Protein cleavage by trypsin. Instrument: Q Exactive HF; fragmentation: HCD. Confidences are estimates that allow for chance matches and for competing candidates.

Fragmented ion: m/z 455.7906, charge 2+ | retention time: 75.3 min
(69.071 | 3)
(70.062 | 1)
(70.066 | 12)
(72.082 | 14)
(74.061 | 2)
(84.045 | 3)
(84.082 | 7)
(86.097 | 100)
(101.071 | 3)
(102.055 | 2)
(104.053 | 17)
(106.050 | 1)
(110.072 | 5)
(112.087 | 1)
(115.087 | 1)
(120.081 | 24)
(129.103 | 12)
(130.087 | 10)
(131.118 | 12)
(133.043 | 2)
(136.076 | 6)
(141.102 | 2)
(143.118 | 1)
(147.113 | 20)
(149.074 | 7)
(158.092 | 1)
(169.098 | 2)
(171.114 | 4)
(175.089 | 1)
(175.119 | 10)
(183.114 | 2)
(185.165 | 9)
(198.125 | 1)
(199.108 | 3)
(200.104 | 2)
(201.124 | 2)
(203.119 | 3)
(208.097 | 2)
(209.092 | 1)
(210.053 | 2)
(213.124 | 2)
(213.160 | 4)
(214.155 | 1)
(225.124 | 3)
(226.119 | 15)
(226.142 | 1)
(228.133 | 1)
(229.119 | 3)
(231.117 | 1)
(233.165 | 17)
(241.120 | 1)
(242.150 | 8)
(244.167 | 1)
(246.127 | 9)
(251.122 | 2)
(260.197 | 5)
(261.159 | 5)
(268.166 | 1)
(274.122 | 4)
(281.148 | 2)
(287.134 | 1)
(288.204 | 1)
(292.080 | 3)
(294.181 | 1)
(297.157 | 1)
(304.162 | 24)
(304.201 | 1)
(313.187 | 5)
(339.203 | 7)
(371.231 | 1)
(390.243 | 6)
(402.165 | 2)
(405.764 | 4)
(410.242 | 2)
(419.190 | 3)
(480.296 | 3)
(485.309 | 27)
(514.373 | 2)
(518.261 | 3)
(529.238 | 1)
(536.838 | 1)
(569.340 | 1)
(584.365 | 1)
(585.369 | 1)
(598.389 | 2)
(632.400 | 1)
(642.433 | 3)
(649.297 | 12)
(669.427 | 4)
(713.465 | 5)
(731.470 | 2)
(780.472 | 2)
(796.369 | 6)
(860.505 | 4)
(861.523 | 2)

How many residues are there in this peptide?
Its length is 8 residues.

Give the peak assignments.
147.113 y1; 260.197 y2; 485.309 y4; 598.389 y5; 669.427 y6; 242.150 b2; 313.187 b3; 129.103 y1-H2O; 130.087 y1-NH3; 371.231 y3-NH3; 225.124 b2-NH3; 214.155 a2; 339.203 int(IPQ); 410.242 int(QAIP); 70.066 imm. P; 84.045 imm. Q-NH3; 84.082 imm. K-NH3; 86.097 imm. L/I; 101.071 imm. Q

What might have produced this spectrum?
IQAIPQIK
Match confidence: 0.95
Other contenders: none

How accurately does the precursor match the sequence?
The calculated m/z equals 455.7897; accordingly, the error equals +2.1 ppm.

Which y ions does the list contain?
y1, y2, y4, y5 and y6.